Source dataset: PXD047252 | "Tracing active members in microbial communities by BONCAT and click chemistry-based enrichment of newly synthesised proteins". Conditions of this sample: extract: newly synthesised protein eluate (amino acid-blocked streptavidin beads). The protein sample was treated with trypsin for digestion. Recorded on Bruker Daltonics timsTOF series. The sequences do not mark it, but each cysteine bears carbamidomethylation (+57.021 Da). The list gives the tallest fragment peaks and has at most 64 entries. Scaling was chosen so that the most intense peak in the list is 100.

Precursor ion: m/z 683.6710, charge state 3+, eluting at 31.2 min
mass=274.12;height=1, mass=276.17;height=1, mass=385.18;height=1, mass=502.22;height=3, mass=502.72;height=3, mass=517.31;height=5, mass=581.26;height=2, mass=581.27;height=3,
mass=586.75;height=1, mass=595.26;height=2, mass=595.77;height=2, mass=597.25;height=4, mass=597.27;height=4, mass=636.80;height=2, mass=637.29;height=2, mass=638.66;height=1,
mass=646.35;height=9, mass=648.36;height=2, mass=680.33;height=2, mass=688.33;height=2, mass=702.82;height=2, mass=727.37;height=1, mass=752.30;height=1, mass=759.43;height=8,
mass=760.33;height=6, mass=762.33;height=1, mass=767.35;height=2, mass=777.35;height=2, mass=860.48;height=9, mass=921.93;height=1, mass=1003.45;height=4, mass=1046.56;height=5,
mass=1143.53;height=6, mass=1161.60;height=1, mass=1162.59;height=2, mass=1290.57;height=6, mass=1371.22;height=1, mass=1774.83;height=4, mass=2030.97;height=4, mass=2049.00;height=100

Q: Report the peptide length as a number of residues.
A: 16 residues in total.

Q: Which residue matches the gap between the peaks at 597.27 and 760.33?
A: Spacing 163.06 -> tyrosine (Y), residue mass 163.06.

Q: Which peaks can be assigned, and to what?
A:
276.17  y2
517.31  y4
646.35  y5
759.43  y6
860.48  y7
1046.56  y8
1161.60  y9
597.27  b5
760.33  b6
1003.45  b8
502.22  b8++
595.26  b9++
1290.57  b10
586.75  b9-NH3++
636.80  b10-H2O++
637.29  b10-NH3++
2049.00  prec
502.72  b8++ M+1

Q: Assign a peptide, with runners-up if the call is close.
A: (-17.03)-QREAEYKDWTIEQITR
Estimated confidence: confident, 99%